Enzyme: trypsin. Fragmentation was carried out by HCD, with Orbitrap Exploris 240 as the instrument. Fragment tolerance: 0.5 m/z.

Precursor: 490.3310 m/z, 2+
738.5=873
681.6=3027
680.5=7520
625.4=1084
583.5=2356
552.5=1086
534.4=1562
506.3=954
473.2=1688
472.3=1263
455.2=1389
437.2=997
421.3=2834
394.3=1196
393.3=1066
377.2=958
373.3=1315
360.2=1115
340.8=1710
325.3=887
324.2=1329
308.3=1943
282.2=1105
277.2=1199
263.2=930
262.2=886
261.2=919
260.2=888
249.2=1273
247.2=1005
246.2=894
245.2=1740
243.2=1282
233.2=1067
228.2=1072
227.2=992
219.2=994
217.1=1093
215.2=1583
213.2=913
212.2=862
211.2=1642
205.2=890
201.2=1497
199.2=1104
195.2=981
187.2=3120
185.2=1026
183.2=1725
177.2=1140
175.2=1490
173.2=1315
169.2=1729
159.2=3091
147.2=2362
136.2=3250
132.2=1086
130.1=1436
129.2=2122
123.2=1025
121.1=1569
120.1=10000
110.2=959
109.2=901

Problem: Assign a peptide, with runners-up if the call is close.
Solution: {"VSLPPLLLK": "99%"}

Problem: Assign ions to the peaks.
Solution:
y(1)-H2O 129.2
y(1) 147.2
a(2) 159.2
b(2)-H2O 169.2
b(2) 187.2
y(2) 260.2
b(3)-H2O 282.2
y(3) 373.3
y(5) 583.5
y(6) 680.5
y(6) M+1 681.6